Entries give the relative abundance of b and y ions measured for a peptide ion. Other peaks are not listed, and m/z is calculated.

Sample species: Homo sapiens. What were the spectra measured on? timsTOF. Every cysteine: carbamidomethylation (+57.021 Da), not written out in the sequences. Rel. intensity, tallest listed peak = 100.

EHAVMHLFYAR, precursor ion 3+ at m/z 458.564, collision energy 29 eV
246.156; 74.2 y2
338.146; 100.0 b3
403.719; 80.3 y6++
409.219; 47.7 y3
437.214; 96.2 b4
518.773; 57.6 y8++
556.288; 33.3 y4
568.255; 50.8 b5
669.372; 70.5 y5
806.431; 48.5 y6
937.471; 31.8 y7

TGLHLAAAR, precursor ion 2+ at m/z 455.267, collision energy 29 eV
317.193; 56.4 y3
388.230; 96.8 y4
409.219; 85.1 b4
501.314; 100.0 y5
522.303; 89.4 b5
593.341; 23.4 b6
638.373; 66.0 y6
735.415; 60.6 b8
751.457; 74.5 y7

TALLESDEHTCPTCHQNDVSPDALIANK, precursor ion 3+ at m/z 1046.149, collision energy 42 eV
286.176; 88.1 b3
332.193; 67.1 y3
558.361; 14.5 y5
615.335; 100.0 b6
761.386; 77.6 y14++
841.478; 48.7 y8
928.510; 35.5 y9
940.899; 100.0 b16++
996.463; 93.4 b9
1055.434; 13.2 b18++
1139.521; 65.8 y20++

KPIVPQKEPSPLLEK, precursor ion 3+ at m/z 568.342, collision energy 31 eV
276.155; 31.7 y2
339.239; 37.9 b3
389.239; 55.2 y3
438.307; 26.2 b4
502.324; 45.5 y4
520.803; 6.2 y9++
535.360; 31.0 b5
584.832; 49.7 y10++
599.376; 83.4 y5
633.359; 48.3 y11++
663.419; 39.3 b6
686.408; 41.4 y6
783.461; 100.0 y7
787.961; 22.8 y14++
791.514; 45.5 b7
912.504; 75.9 y8
920.556; 36.5 b8
1040.599; 36.5 y9
1265.710; 13.1 y11

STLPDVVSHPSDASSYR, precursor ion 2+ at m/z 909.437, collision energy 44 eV
514.251; 36.9 b5
583.283; 35.0 y5
613.319; 89.3 b6
698.310; 100.0 y6
712.388; 70.8 b7
785.342; 47.6 y7
799.420; 71.8 b8
882.395; 91.3 y8
936.479; 42.7 b9
1019.454; 60.2 y9
1106.486; 69.9 y10
1235.590; 29.1 b12

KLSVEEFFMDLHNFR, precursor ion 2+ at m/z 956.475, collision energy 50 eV
428.287; 11.0 b4
573.289; 65.9 y4
686.372; 53.7 b6
686.373; 57.3 y5
801.400; 43.9 y6
833.440; 42.7 b7
932.441; 100.0 y7
1079.509; 63.4 y8
1355.620; 15.9 y10
1484.663; 21.9 y11

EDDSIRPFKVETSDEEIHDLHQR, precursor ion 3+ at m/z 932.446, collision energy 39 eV
440.236; 64.2 y3
524.270; 61.3 y8++
668.347; 94.3 y5
716.321; 10.4 b6
740.345; 96.2 y12++
805.406; 100.0 y6
810.381; 38.7 b14++
1047.533; 43.4 y8
1064.495; 90.6 b18++

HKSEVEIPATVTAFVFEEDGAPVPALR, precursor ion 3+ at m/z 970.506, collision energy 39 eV
288.203; 31.5 y2
456.293; 44.3 y4
496.264; 80.5 b9++
650.830; 57.7 y12++
652.414; 52.3 y6
773.899; 100.0 y14++
780.473; 34.9 y8
805.433; 43.6 b15++
823.431; 26.9 b7
895.500; 30.9 y9
909.475; 78.5 y17++
943.488; 71.8 b17++
1024.542; 36.2 y10
1129.552; 48.3 b21++
1153.585; 36.2 y11
1227.613; 30.2 b23++
1322.679; 37.6 y25++

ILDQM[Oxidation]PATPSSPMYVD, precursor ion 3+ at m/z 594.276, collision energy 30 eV
227.175; 100.0 b2
714.349; 45.1 b6
1067.471; 21.1 y10
1164.524; 29.3 y11

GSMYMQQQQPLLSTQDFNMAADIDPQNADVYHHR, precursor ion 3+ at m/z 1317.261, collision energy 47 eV
612.300; 16.1 y4
618.797; 61.1 y10++
676.311; 48.8 y11++
698.264; 34.0 b6
711.369; 30.2 y5
790.366; 50.0 y13++
826.322; 15.4 b7
1057.479; 100.0 y18++
1082.439; 19.1 b9
1236.587; 21.0 y10
1434.672; 39.5 y25++

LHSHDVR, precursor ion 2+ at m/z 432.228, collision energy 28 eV
251.150; 86.7 b2
274.187; 64.0 y2
338.182; 30.7 b3
389.214; 32.0 y3
526.273; 84.0 y4
590.268; 93.3 b5
613.305; 100.0 y5
750.364; 80.0 y6

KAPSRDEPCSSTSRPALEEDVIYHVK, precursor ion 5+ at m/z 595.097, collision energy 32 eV
383.240; 32.4 y3
546.303; 100.0 y4
659.388; 55.7 y5
758.456; 4.9 y6
784.395; 37.8 b7
864.410; 33.0 b16++
873.483; 35.1 y7
985.473; 42.2 b18++
1107.508; 24.9 b20++
1131.568; 36.2 y9